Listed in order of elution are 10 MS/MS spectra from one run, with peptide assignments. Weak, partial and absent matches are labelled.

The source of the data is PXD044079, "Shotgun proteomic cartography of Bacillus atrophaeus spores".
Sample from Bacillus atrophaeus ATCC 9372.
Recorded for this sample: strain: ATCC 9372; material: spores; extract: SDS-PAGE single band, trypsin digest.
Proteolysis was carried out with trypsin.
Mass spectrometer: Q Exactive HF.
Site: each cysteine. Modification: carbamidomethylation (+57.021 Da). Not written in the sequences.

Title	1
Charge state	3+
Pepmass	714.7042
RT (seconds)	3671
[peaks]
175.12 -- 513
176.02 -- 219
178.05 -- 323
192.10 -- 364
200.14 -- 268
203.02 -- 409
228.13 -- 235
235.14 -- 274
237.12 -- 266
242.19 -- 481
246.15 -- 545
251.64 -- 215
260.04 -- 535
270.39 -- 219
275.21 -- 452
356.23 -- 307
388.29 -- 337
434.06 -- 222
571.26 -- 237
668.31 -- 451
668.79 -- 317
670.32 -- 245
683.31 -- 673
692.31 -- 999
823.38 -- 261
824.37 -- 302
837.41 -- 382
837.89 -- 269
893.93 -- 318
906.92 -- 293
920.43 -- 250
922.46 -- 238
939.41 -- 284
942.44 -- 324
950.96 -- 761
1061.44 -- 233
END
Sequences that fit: {"LKNINMTMINNTNTELKK, carrying a sodium ion in place of a proton (+21.982 Da) at an undetermined site": "40%", "none of these": "60%"}
Peak annotations: y(2) at 275.21, y(3) at 388.29, y(14)++ at 837.41, y(15)++ at 893.93, y(16)++ at 950.96, b(2) at 242.19, b(3) at 356.23, y(16)-NH3++ at 942.44

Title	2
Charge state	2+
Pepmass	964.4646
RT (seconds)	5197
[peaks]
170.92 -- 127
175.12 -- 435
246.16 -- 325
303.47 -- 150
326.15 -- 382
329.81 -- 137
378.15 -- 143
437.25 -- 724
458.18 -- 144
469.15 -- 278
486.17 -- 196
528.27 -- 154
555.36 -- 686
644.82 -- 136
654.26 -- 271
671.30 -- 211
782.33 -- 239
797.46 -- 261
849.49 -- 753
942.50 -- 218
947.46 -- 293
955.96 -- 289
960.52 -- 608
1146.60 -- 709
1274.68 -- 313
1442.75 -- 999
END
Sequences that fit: {"PGGNCPAQWYNQPLVAR": "99%"}
Peak annotations: y(1) at 175.12, y(2) at 246.16, y(5) at 555.36, y(7) at 797.46, y(8) at 960.52, y(9) at 1146.60, y(10) at 1274.68, y(12) at 1442.75, b(4) at 326.15, b(5) at 486.17, b(7) at 654.26, b(8) at 782.33, b(5)-NH3 at 469.15, a(5) at 458.18, precursor-NH3++ at 955.96

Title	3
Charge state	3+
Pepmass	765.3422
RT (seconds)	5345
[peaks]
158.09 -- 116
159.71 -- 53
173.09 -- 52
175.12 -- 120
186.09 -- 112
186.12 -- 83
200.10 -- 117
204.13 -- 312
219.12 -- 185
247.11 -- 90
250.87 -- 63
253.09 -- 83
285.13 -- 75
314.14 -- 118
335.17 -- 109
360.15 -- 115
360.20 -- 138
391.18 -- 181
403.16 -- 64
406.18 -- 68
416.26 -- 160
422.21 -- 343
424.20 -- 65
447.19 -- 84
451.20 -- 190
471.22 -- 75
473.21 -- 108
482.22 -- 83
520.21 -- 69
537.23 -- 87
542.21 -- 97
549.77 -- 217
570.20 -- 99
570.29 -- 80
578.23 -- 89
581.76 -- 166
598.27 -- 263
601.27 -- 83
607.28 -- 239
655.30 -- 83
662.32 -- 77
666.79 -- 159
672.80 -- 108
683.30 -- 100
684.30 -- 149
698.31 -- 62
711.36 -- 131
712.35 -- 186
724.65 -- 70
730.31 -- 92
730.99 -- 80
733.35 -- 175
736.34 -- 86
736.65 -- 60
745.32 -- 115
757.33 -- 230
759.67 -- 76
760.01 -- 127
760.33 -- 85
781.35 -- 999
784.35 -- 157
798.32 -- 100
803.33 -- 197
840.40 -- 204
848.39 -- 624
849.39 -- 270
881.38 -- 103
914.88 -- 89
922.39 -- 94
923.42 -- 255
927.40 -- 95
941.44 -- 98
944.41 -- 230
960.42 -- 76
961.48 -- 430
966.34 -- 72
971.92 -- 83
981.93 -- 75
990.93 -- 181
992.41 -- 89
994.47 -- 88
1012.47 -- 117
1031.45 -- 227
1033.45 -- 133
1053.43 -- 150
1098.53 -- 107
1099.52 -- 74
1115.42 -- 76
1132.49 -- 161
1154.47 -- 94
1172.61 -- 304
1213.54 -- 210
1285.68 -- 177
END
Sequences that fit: unassigned

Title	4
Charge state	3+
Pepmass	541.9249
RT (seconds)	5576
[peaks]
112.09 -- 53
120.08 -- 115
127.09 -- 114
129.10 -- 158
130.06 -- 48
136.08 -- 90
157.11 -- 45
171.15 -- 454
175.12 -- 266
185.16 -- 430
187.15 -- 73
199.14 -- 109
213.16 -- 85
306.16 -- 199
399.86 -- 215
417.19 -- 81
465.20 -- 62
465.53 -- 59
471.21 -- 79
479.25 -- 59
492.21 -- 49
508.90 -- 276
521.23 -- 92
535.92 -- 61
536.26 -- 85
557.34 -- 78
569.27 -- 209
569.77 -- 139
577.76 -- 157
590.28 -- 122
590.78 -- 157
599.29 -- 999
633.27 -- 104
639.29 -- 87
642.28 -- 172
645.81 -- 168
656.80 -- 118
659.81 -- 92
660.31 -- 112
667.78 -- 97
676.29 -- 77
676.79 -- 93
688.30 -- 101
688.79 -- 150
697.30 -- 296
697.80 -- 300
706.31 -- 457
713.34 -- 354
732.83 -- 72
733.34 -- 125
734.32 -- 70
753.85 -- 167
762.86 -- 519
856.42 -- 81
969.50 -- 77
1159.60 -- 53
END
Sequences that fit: none found

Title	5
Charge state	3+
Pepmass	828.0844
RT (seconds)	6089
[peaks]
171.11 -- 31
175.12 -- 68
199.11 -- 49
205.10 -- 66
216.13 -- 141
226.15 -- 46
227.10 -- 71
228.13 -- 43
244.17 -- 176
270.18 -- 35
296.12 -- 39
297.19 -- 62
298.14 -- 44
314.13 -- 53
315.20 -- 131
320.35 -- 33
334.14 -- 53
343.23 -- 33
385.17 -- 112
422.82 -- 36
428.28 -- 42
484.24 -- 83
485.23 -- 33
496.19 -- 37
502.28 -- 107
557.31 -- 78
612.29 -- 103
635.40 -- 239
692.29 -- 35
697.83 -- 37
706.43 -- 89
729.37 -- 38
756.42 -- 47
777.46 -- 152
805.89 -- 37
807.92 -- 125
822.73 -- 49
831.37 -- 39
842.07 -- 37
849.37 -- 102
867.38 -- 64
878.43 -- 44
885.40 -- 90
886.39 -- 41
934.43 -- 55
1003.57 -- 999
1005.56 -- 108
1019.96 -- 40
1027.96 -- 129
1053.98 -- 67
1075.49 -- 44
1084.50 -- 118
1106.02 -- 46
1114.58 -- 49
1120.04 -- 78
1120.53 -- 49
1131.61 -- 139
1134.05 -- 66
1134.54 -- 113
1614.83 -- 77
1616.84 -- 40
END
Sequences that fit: {"FGESMTTLPSEAVQPEAAPILHR picked at isotope +1": "90%"}
Peak annotations: y(1) at 175.12, y(5) at 635.40, y(6) at 706.43, y(7) at 777.46, y(9) at 1003.57, y(9)++ at 502.28, y(10) at 1131.61, y(15) at 1614.83, y(15)++ at 807.92, b(2) at 205.10, b(3) at 334.14, b(8) at 867.38, y(10)-NH3 at 1114.58, y(10)-H2O++ at 557.31, b(8)-H2O at 849.37, internal AV at 171.11, internal PE-CO at 199.11, internal PE at 227.10, internal VQ at 228.13, internal PSE-H2O at 296.12, internal PEA at 298.14, internal PSE at 314.13, internal PSEA at 385.17, internal PSEAV at 484.24, internal PSEAVQ at 612.29

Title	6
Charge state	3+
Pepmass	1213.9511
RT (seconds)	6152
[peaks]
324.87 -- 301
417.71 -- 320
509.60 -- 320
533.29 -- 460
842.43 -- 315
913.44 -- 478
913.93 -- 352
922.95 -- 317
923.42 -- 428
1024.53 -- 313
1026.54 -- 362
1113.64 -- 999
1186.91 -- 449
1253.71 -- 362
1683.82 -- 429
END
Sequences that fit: {"LTQAFHGSAITDEENKTITYTGM(ox)PSGILLTVEGK picked at isotope +1": "55%", "none of these": "45%"}
Peak annotations: y(5) at 533.29, y(11) at 1113.64, b(8) at 842.43, b(9) at 913.44, b(10) at 1026.54, y(13)-CH4SO at 1253.71, b(17)-NH3++ at 913.93

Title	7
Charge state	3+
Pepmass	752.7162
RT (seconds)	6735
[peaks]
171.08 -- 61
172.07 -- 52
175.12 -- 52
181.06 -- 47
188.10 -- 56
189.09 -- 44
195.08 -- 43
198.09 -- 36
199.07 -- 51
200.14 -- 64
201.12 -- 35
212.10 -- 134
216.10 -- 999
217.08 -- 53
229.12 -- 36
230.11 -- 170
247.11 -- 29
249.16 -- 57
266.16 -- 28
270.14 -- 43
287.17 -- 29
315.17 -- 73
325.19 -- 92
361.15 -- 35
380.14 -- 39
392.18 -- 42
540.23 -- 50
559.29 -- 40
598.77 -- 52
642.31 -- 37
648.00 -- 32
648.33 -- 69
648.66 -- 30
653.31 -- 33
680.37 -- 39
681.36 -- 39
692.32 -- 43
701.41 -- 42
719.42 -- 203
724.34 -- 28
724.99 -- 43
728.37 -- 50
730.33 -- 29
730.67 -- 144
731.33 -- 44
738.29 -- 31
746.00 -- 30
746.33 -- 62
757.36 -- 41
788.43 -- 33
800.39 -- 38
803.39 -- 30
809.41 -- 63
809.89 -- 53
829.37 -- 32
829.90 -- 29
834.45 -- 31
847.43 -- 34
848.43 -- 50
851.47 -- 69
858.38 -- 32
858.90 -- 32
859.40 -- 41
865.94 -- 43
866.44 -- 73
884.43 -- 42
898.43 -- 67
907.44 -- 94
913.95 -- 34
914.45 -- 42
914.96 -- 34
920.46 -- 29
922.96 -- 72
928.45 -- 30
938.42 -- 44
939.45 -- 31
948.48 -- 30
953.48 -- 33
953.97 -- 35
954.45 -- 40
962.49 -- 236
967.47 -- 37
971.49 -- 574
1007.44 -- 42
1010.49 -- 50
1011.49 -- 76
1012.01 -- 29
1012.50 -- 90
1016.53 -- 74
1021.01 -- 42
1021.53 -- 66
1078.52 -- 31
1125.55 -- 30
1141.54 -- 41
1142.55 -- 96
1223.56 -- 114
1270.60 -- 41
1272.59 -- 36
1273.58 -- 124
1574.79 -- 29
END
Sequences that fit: {"TNVPNIYAIGDIIDGPPLAHK, carrying a calcium ion in place of two protons (+37.947 Da) at an undetermined site": "40%", "none of these": "60%"}
Peak annotations: y(7) at 719.42, y(8) at 834.45, y(12) at 1270.60, y(15)++ at 809.41, y(16)++ at 865.94, y(17)++ at 922.96, y(18)++ at 971.49, y(18)+++ at 648.00, y(19)++ at 1021.01, b(2) at 216.10, b(3) at 315.17, y(2)-H2O at 266.16, y(15)-H2O++ at 800.39, y(17)-H2O++ at 913.95, y(17)-NH3++ at 914.45, y(18)-H2O++ at 962.49, y(19)-H2O++ at 1012.01, y(19)-NH3++ at 1012.50, b(2)-H2O at 198.09, b(2)-NH3 at 199.07, a(2) at 188.10, a(3) at 287.17, internal ID-CO at 201.12, internal PN at 212.10, internal ID at 229.12, internal PNI at 325.19, internal PNIYA at 559.29, y(18)+++ isotope at 648.33, y(16)++ isotope at 866.44

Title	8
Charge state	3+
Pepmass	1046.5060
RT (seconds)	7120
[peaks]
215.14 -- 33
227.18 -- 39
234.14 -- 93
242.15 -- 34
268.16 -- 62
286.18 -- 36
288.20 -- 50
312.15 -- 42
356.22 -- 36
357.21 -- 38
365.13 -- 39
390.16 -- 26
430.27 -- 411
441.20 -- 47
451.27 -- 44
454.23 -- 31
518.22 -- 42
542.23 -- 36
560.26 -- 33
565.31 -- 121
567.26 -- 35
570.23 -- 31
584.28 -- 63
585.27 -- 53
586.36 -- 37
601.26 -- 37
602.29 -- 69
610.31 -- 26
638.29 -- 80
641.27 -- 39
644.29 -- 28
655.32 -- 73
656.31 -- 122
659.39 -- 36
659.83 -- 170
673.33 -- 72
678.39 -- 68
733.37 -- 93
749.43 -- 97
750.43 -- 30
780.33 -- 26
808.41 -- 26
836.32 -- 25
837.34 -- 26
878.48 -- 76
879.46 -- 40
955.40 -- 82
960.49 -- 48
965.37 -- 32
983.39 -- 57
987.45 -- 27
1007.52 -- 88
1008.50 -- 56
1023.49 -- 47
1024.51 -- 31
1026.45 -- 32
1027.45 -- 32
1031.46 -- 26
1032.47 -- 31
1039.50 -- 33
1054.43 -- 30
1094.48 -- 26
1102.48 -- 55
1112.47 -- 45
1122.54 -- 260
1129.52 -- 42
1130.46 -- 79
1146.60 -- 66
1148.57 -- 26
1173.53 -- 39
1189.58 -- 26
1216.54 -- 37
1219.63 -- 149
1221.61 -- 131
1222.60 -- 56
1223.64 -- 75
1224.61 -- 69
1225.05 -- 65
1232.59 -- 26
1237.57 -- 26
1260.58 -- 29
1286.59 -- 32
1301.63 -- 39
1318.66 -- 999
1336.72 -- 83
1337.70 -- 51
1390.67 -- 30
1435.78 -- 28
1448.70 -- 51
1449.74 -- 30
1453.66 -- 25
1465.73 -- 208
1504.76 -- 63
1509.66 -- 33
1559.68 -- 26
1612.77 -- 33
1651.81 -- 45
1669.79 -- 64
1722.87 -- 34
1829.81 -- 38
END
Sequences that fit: {"EKQGQENSEVSVEDIAM(ox)VVSSWTGVPVSK picked at isotope +2": "60%", "none of these": "40%"}
Peak annotations: y(2) at 234.14, y(4) at 430.27, y(6) at 586.36, y(18)++ at 960.49, b(10) at 1129.52, b(11) at 1216.54, b(14) at 1559.68, b(10)-NH3 at 1112.47, precursor-CH4SO+++ at 1024.51

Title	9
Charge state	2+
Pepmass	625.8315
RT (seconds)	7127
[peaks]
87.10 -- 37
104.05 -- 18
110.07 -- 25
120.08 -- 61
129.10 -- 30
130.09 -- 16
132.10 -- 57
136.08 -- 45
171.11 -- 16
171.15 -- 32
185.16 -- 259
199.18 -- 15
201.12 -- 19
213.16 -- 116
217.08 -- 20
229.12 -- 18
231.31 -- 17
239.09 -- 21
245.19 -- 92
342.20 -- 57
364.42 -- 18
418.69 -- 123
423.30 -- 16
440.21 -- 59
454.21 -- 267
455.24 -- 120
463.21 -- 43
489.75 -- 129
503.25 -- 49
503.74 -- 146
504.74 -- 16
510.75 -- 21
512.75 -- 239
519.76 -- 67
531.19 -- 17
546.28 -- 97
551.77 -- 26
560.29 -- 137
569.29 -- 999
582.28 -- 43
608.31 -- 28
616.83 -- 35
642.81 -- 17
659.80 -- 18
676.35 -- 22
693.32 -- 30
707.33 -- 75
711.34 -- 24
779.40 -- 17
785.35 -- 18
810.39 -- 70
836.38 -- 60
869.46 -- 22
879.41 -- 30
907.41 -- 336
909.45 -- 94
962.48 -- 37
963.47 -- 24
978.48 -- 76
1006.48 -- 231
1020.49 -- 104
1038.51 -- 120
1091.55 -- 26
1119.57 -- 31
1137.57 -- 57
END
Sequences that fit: {"LVEVVEEAVII and a calcium ion in place of two protons (+37.947 Da), position not fixed by the fragments": "90%"}
Peak annotations: y(1) at 132.10, y(2) at 245.19, y(5) at 582.28, y(6) at 711.34, y(7) at 810.39, y(8) at 909.45, y(9) at 1038.51, y(10) at 1137.57, b(2) at 213.16, b(3) at 342.20, b(7) at 836.38, b(8) at 907.41, b(9) at 1006.48, b(10) at 1119.57, y(6)-H2O at 693.32, y(9)-H2O at 1020.49, a(2) at 185.16, a(8) at 879.41, a(9) at 978.48, precursor-H2O++ at 616.83

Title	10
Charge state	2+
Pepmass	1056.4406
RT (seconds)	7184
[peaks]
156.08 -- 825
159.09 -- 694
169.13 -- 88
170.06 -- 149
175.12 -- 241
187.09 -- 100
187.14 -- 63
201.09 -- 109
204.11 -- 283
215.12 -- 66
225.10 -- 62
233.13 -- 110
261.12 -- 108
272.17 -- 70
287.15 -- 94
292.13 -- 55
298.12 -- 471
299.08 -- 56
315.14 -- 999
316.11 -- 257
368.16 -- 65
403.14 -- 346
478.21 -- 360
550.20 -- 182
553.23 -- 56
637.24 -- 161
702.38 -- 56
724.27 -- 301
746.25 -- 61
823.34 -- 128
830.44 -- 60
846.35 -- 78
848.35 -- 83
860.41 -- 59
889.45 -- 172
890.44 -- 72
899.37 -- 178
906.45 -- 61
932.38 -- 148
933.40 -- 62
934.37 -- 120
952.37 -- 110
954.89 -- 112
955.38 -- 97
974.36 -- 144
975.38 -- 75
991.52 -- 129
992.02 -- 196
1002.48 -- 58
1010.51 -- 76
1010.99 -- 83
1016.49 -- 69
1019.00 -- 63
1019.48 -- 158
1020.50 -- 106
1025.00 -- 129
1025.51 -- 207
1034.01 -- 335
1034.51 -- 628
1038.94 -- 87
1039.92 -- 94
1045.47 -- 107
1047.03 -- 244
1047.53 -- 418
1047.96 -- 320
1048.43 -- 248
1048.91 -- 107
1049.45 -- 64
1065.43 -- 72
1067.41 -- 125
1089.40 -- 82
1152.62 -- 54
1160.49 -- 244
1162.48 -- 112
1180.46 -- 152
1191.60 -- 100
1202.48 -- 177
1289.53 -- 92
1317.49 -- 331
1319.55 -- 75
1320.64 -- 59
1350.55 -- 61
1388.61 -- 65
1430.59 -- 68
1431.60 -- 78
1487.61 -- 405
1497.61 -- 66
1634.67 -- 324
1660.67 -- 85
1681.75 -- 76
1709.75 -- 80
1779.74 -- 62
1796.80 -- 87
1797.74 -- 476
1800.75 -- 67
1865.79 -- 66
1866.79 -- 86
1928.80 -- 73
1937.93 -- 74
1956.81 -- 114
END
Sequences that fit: {"WQYFGIDLDEVSSFSCH plus a sodium ion in place of a proton (+21.982 Da), site not determined": "90%"}
Peak annotations: y(1) at 156.08, y(2) at 316.11, y(3) at 403.14, y(4) at 550.20, y(5) at 637.24, y(6) at 724.27, y(7) at 823.34, y(8) at 952.37, y(9) at 1067.41, y(11) at 1317.49, y(12) at 1430.59, y(13) at 1487.61, y(14) at 1634.67, y(15) at 1797.74, y(15)++ at 899.37, b(2) at 315.14, b(3) at 478.21, b(7) at 932.38, b(8) at 1045.47, b(9) at 1160.49, b(10) at 1289.53, b(11) at 1388.61, b(14) at 1709.75, b(16) at 1956.81, y(8)-H2O at 934.37, y(10)-H2O at 1162.48, y(16)-NH3++ at 954.89, b(2)-NH3 at 298.12, b(15)-NH3 at 1779.74, a(2) at 287.15, a(14) at 1681.75, a(16) at 1928.80, internal QY at 292.13, internal YFG at 368.16, immonium W at 159.09, y(12) isotope at 1431.60